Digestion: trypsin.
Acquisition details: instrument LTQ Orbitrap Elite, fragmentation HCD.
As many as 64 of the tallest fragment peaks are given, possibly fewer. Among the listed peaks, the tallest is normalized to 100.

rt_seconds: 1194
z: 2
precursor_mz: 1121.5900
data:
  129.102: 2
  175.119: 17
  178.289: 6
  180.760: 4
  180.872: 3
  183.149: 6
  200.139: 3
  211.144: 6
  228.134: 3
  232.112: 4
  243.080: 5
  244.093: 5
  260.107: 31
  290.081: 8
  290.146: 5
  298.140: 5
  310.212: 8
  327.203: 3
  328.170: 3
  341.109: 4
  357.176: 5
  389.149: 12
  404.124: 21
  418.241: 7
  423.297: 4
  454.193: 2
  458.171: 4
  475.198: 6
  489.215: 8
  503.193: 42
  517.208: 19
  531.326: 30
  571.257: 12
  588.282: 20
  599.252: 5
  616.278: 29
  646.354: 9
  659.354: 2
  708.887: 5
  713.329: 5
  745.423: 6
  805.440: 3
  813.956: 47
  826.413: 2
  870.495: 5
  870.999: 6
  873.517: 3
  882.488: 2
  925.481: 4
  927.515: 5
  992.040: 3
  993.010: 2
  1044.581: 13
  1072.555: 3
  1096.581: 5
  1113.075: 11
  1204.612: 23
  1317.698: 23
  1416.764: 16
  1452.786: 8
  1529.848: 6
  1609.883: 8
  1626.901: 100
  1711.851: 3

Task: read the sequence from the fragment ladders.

For the precursor at m/z 1121.5900 in charge state 2+, the neutral mass is 2241.165 Da.

The y-ion series, read from the C-terminus, with a start of 19.018 (water plus a proton):
y1 175.119: +156.101 = R
y2 290.146: +115.027 = D
y3 418.241: +128.095 = K
y4 531.326: +113.085 = L/I
y5 646.354: +115.028 = D
y6 745.423: +99.069 = V
y7 873.517: +128.094 = K
y9 1044.581: +171.064 = a gap that may be G + N (this step gives no order)
y10 1204.612: +160.031 = C(+57.02)
y11 1317.698: +113.086 = L/I
y12 1416.764: +99.066 = V
y13 1529.848: +113.084 = L/I
y14 1626.901: +97.053 = P
The whole peptide (MH+) lies 615.27 above the last y ion, matching a gap (residues unknown)

b series, N-terminal residue first, counted from a proton (1.007):
b2 260.107: +259.100 = a gap that may be C(+57.02) + V, or M + Q (this step gives no order)
b3 389.149: +129.042 = E
b4 503.193: +114.044 = N
b5 616.278: +113.085 = L/I
b6 713.329: +97.051 = P
b7 826.413: +113.084 = L/I
b8 925.481: +99.068 = V
b 1711.851: +786.370 = a gap (residues unknown)

Sequence with mass gaps: [259.100 Da]ENLPLVLC[Carbamidomethyl][171.064 Da]KVDLKDR. I and L are not distinguished.

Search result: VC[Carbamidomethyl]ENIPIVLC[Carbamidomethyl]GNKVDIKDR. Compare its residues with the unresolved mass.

Gap 259.100 -> VC[Carbamidomethyl] (259.099)
Gap 171.064 -> GN (171.064)
Calculated mass 2241.161 Da; observed 2241.165 Da.

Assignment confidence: almost certain
Annotation: {"175.119": "y1", "290.146": "y2", "418.241": "y3", "531.326": "y4", "646.354": "y5", "745.423": "y6", "873.517": "y7", "1044.581": "y9", "1204.612": "y10", "1317.698": "y11", "659.354": "y11(2+)", "1416.764": "y12", "708.887": "y12(2+)", "1529.848": "y13", "1626.901": "y14", "813.956": "y14(2+)", "870.495": "y15(2+)", "927.515": "y16(2+)", "992.040": "y17(2+)", "260.107": "b2", "389.149": "b3", "503.193": "b4", "616.278": "b5", "713.329": "b6", "826.413": "b7", "925.481": "b8", "1711.851": "b15", "1609.883": "y14-NH3", "805.440": "y14-NH3(2+)", "599.252": "b5-NH3", "232.112": "a2", "475.198": "a4", "588.282": "a5", "1113.075": "precursor-NH3(2+)", "183.149": "internal IP-CO", "200.139": "internal NI-CO", "211.144": "internal IP", "228.134": "internal NI", "244.093": "internal EN", "290.081": "internal C[Carbamidomethyl]E", "310.212": "internal PIV", "357.176": "internal ENI", "404.124": "internal C[Carbamidomethyl]EN", "423.297": "internal IPIV", "517.208": "internal C[Carbamidomethyl]ENI", "870.999": "y15(2+)+i"}